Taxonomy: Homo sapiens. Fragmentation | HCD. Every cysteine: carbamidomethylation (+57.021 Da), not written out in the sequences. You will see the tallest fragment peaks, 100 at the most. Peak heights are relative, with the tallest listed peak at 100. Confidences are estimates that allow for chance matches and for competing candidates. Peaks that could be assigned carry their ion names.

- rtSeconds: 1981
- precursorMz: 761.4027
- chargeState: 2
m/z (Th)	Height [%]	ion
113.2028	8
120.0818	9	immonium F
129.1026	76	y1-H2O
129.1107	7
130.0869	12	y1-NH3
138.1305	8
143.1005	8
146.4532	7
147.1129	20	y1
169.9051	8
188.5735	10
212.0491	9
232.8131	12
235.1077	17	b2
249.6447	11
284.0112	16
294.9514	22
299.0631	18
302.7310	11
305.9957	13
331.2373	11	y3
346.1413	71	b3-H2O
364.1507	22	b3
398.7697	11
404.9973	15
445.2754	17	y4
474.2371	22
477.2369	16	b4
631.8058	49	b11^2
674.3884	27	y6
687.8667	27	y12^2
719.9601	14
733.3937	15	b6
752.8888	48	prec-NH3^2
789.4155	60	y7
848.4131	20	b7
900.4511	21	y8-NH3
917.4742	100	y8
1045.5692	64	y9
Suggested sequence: FSELKQDTQNALK (secure, 99%)
Mods: none
Elemental formula: C66H108N18O23
Precursor mass error: +4.8 ppm
Intensity explained: 75%
Bond coverage: 11 of 12
Protein: Trafficking protein particle complex subunit 11 (TRAPPC11, Q7Z392)
Order not shown by the fragments: T8-Q9